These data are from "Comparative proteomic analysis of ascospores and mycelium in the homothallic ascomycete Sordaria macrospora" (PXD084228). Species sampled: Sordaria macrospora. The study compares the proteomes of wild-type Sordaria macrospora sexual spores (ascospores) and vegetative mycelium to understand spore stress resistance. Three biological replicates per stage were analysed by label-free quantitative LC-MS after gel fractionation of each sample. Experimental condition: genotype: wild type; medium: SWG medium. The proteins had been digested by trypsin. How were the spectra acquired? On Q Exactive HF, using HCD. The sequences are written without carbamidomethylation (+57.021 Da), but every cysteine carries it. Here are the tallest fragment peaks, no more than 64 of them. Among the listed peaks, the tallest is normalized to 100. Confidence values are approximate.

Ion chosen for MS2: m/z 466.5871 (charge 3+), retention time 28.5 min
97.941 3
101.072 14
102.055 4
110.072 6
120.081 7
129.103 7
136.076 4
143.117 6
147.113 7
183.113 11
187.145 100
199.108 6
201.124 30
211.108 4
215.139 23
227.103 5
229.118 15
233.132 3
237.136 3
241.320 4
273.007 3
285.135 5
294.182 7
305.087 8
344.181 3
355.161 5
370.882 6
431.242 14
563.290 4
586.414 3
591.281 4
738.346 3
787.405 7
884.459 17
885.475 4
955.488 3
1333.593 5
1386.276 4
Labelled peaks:
immonium Q 101.072
immonium E 102.055
immonium H 110.072
immonium F 120.081
y1-H2O 129.103
y1 147.113
a2 187.145
int(PE-CO) 199.108
int(EV-CO) 201.124
int(EV-H2O) 211.108
b2 215.139
int(PE) 227.103
int(EV) 229.118
int(VH) 237.136
int(HF) 285.135
y2 294.182
b3 344.181
int(PEQ) 355.161
y3 431.242
y6 787.405
y7 884.459
y8 955.488
Putative peptide: TLEVAPEQVHFK
Probability correct: 99%
Chemical formula: C64H100N16O19; Calculated monoisotopic mass: 1396.7351 Da; Error: +3.1 ppm; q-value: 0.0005; Species: Sordaria macrospora; Observed mass: 1396.739 Da; Order taken from the database: T1-L2, E7-V9